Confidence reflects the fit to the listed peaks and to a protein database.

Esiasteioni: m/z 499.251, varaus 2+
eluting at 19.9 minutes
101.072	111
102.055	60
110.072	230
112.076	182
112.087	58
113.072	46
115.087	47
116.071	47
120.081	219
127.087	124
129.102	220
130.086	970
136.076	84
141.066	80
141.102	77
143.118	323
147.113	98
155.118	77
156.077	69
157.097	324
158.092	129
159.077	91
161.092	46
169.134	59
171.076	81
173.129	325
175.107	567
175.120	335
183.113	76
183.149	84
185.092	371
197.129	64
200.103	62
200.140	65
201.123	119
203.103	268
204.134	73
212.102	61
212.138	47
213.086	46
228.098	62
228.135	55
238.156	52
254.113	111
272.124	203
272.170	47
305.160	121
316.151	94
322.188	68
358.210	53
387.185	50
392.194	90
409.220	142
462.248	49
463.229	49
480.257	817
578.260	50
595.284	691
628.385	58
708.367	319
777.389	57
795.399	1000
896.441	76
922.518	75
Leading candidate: TTSLDASFR [99%]
Molecular formula: C42H68N12O16; Calculated monoisotopic mass: 996.4876 Da; Bonds covered: 8 of 8; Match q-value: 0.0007; Observed mass: 996.487 Da
Fragment assignments: {"immonium R-NH3": 112.09, "immonium F": 120.08, "int. AS-H2O": 141.07, "y1-NH3": 158.09, "int. AS": 159.08, "int. SL-CO": 173.13, "a2": 175.11, "y1": 175.12, "int. SL-H2O": 183.11, "b2-H2O": 185.09, "int. SL": 201.12, "b2": 203.10, "b3-H2O": 272.12, "y2-NH3": 305.16, "int. SLD": 316.15, "y2": 322.19, "int. SLDA": 387.19, "y3-NH3": 392.19, "y3": 409.22, "y4-H2O": 462.25, "y4-NH3": 463.23, "y4": 480.26, "y5-NH3": 578.26, "y5": 595.28, "y6": 708.37, "y7-H2O": 777.39, "y7": 795.40, "y8": 896.44}

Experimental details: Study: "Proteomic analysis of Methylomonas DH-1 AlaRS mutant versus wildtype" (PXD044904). The sample analysed here came from Methylomonas sp. The digestion used trypsin. Precursors were fragmented using HCD; instrument: Q Exactive Plus.